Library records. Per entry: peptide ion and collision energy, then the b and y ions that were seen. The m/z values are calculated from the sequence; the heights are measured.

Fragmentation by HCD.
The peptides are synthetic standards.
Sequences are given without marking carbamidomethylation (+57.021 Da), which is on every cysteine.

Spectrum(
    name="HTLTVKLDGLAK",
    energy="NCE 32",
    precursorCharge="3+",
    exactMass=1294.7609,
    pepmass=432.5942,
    peaks=[(616.366, 100, "y6"), (239.114, 81, "b2"), (503.282, 77, "y5"), (388.255, 74, "y4"), (147.113, 63, "y1"), (218.150, 61, "y2"), (453.246, 49, "b4"), (552.314, 35, "b5"), (744.461, 31, "y7"), (352.198, 17, "b3"), (372.734, 17, "y7++"), (397.250, 16, "b7++"), (472.792, 10, "y9++"), (579.858, 9, "y11++"), (944.578, 9, "y9"), (331.234, 8, "y3"), (529.334, 8, "y10++"), (680.409, 8, "b6"), (843.530, 7, "y8"), (454.764, 6, "b8++"), (483.274, 6, "b9++"), (575.335, 6, "b11++"), (422.269, 5, "y8++"), (539.816, 4, "b10++"), (308.687, 3, "y6++"), (793.493, 2, "b7"), (908.520, 2, "b8"), (965.541, 2, "b9")]
)

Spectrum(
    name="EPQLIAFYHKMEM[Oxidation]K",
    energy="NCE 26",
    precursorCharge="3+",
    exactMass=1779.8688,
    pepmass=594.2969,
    peaks=[(600.781, 100, "y9++"), (657.323, 66, "y10++"), (713.865, 29, "y11++"), (565.262, 15, "y8++"), (777.894, 15, "y12++"), (491.728, 6, "y7++"), (682.326, 4, "y5"), (294.148, 3, "y2"), (410.196, 3, "y6++"), (819.385, 3, "y6"), (982.448, 3, "y7"), (554.231, 2, "y4")]
)

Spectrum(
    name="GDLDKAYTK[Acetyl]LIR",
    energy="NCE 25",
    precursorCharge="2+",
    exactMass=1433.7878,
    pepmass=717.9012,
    peaks=[(906.541, 100, "y7"), (631.877, 95, "y10++"), (835.504, 55, "y6"), (517.821, 47, "y8++"), (575.335, 32, "y9++"), (600.299, 27, "b6"), (672.440, 22, "y5"), (763.362, 18, "b7"), (1034.636, 18, "y8"), (175.119, 10, "y1"), (401.167, 6, "b4"), (529.262, 6, "b5"), (689.390, 5, "y11++"), (1147.599, 5, "b10"), (571.393, 4, "y4"), (1149.663, 4, "y9")]
)